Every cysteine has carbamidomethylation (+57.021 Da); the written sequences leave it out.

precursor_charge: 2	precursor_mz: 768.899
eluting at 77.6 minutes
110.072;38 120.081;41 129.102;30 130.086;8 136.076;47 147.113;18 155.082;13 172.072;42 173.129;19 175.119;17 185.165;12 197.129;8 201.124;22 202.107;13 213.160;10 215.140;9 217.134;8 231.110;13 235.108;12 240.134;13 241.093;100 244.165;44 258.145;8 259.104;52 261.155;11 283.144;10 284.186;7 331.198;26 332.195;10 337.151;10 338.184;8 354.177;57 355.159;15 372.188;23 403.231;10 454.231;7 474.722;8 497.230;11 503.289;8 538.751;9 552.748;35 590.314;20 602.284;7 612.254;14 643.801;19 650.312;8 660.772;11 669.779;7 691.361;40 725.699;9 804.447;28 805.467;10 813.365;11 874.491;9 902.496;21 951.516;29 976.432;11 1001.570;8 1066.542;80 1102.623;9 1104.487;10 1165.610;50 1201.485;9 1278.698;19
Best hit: NGSLVDFITSTASPK (secure)
Mods: none
Formula: C67H109N17O24
Calculated monoisotopic mass: 1535.7831 Da
Share of listed intensity explained: 65%
Backbone bonds with an ion: 11 of 14
Species: Ectocarpus siliculosus
Observed mass: 1535.783 Da
Assignments: b3-H2O = 241.093 | y10 = 1066.542 | b4-H2O = 354.177 | b3 = 259.104 | y11 = 1165.610 | y2 = 244.165 | b2 = 172.072 | imm(F) = 120.081 | y7 = 691.361 | y1-H2O = 129.102 | y9 = 951.516 | y8 = 804.447 | y3 = 331.198 | b4 = 372.188 | SL internal = 201.124 | y6 = 590.314 | y12 = 1278.698 | SL-CO internal = 173.129 | y1 = 147.113 | b4-NH3 = 355.159 | a3 = 231.110 | GSL-H2O internal = 240.134 | LV-CO internal = 185.165 | LV internal = 213.160 | IT internal = 215.140 | GSL internal = 258.145 | y1-NH3 = 130.086 | IT-H2O internal = 197.129 | b5-NH3 = 454.231

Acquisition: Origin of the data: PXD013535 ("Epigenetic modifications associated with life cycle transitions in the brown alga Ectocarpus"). The sample was obtained from Ectocarpus siliculosus. Sample details: strain: Ec32; material: histones from isolated nuclei; extract: acid-extracted histones, SDS-PAGE gel band, protease digest. Cleaved with trypsin. The spectra come from Q Exactive HF-X, and fragmentation was by HCD.